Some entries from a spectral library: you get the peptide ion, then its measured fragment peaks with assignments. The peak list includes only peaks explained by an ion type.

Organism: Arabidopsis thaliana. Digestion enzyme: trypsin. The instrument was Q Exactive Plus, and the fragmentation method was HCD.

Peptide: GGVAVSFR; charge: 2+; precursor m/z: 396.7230
mz:115.050 int:261 <b2>
mz:120.081 int:999 <imm F>
mz:158.092 int:138 <y1-17>
mz:175.119 int:805 <y1>
mz:186.124 int:108 <a3>
mz:214.117 int:444 <b3>
mz:285.155 int:132 <b4>
mz:409.218 int:362 <y3>
mz:508.286 int:636 <y4>
mz:579.324 int:995 <y5>
Reliability: very strong, 98%

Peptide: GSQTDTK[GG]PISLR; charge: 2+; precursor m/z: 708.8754
mz:101.071 int:357 <imm Q>
mz:127.050 int:56 <b2-18>
mz:145.060 int:44 <b2>
mz:175.119 int:180 <y1>
mz:255.108 int:91 <b3-18>
mz:273.119 int:65 <b3>
mz:288.203 int:59 <y2>
mz:356.155 int:65 <b4-18>
mz:374.165 int:88 <b4>
mz:375.233 int:239 <y3>
mz:488.315 int:36 <y4>
mz:489.193 int:54 <b5>
mz:572.814 int:87 <y9^2+>
mz:585.371 int:999 <y5>
mz:590.242 int:49 <b6>
mz:627.838 int:113 <y10-18^2+>
mz:636.848 int:41 <y10^2+>
mz:699.872 int:136 <parent-18^2+>
mz:814.369 int:69 <b7-18>
mz:827.508 int:189 <y6>
mz:832.372 int:83 <b7>
mz:928.555 int:340 <y7>
mz:1043.581 int:406 <y8>
mz:1144.630 int:378 <y9>
Reliability: very strong, 99%

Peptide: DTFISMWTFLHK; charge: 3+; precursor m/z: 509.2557
mz:104.053 int:117 <imm M>
mz:110.071 int:112 <imm H>
mz:120.080 int:999 <imm F>
mz:129.101 int:34 <y1-18>
mz:130.085 int:40 <y1-17>
mz:147.112 int:79 <y1>
mz:159.091 int:329 <imm W>
mz:173.127 int:71 <int IS-28>
mz:189.086 int:664 <a2>
mz:191.083 int:144 <int SM-28>
mz:199.070 int:102 <b2-18>
mz:201.122 int:84 <int IS>
mz:217.080 int:260 <b2>
mz:219.078 int:55 <int SM>
mz:221.127 int:89 <int TF-28>
mz:233.163 int:591 <int FI-28>
mz:249.122 int:53 <int TF>
mz:251.149 int:55 <int LH>
mz:261.158 int:146 <int FI>
mz:266.159 int:114 <y2-18>
mz:284.170 int:283 <y2>
mz:330.179 int:64 <int FIS-18>
mz:346.137 int:152 <b3-18>
mz:348.189 int:90 <int FIS>
mz:364.145 int:31 <b3>
mz:397.253 int:112 <y3>
mz:405.155 int:25 <int SMW>
mz:407.715 int:40 <y6-17^2+>
mz:416.227 int:87 <y6^2+>
mz:481.746 int:55 <y7^2+>
mz:499.262 int:38 <int TFLH>
mz:516.256 int:32 <y8-18^2+>
mz:525.262 int:150 <y8^2+>
mz:544.321 int:141 <y4>
mz:581.803 int:74 <y9^2+>
mz:627.353 int:26 <y5-18>
mz:645.367 int:303 <y5>
mz:813.434 int:43 <y6-18>
mz:831.445 int:367 <y6>
mz:962.487 int:121 <y7>
mz:1031.504 int:49 <y8-18>
mz:1049.517 int:498 <y8>
Reliability: very strong, 99%

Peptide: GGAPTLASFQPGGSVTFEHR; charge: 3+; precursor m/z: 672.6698
mz:101.071 int:174 <imm Q>
mz:110.071 int:52 <imm H>
mz:120.081 int:329 <imm F>
mz:155.081 int:47 <int PG>
mz:171.113 int:100 <int PT-28>
mz:175.119 int:126 <y1>
mz:181.097 int:144 <int PT-18>
mz:186.087 int:99 <b3>
mz:187.144 int:91 <int TL-28>
mz:199.108 int:120 <int PT>
mz:207.112 int:74 <int SF-28>
mz:212.103 int:62 <int PGG>
mz:215.139 int:43 <int TL>
mz:235.107 int:57 <int SF>
mz:276.134 int:147 <int FQ>
mz:299.135 int:47 <int PGGS>
mz:312.177 int:145 <y2>
mz:345.173 int:63 <y5^2+>
mz:363.166 int:87 <int SFQ>
mz:366.176 int:54 <b5-18>
mz:383.229 int:97 <int APTL>
mz:441.220 int:67 <y3>
mz:466.732 int:43 <y8^2+>
mz:469.279 int:60 <a6>
mz:470.259 int:67 <int PTLAS>
mz:479.261 int:86 <b6-18>
mz:497.273 int:56 <b6>
mz:543.769 int:695 <y10^2+>
mz:568.310 int:50 <b7>
mz:588.286 int:109 <y4>
mz:598.793 int:110 <y11-18^2+>
mz:610.976 int:81 <y17^3+>
mz:617.328 int:50 <int PTLASF>
mz:689.336 int:318 <y5>
mz:724.849 int:50 <y13^2+>
mz:760.368 int:114 <y14^2+>
mz:788.403 int:88 <y6>
mz:816.911 int:82 <y15^2+>
mz:867.431 int:59 <y16^2+>
mz:875.437 int:60 <y7>
mz:915.955 int:72 <y17^2+>
mz:932.455 int:108 <y8>
mz:989.478 int:169 <y9>
mz:1086.532 int:999 <y10>
mz:1214.597 int:58 <y11>
Reliability: very strong, 99%